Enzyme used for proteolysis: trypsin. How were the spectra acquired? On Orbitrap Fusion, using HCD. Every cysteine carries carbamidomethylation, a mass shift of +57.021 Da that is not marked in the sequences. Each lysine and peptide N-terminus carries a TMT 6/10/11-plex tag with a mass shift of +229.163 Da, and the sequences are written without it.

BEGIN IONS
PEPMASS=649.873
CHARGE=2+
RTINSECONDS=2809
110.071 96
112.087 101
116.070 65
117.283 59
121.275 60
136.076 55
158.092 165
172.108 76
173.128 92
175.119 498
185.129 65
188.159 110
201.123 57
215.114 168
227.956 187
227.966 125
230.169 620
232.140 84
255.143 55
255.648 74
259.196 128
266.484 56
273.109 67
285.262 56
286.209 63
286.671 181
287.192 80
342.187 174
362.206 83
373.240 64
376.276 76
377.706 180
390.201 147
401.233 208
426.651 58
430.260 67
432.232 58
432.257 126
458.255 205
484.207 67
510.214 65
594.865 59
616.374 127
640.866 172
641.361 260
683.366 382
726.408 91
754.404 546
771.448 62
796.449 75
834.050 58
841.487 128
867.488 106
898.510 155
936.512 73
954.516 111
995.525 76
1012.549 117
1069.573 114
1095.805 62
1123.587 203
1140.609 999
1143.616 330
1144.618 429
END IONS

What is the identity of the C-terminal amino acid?
R (arginine).

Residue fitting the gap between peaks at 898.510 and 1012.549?
The gap equals 114.039 and corresponds to asparagine (N), which has a residue mass of 114.043.

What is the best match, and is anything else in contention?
{"GNGPQAISIGR": "99%"}

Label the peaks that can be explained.
175.119	y1
232.140	y2
432.257	y4
616.374	y6
841.487	y8
898.510	y9
1012.549	y10
287.192	b1
401.233	b2
458.255	b3
683.366	b5
754.404	b6
867.488	b7
954.516	b8
158.092	y1-NH3
215.114	y2-NH3
995.525	y10-NH3
936.512	b8-H2O
259.196	a1
373.240	a2
430.260	a3
726.408	a6
640.866	prec-H2O++
641.361	prec-NH3++
173.128	internal IS-CO
185.129	internal AI
201.123	internal IS
112.087	imm. R-NH3
230.169	intact tag

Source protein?
Protein tolkin (tok, Q9VC47), residues 594 to 604.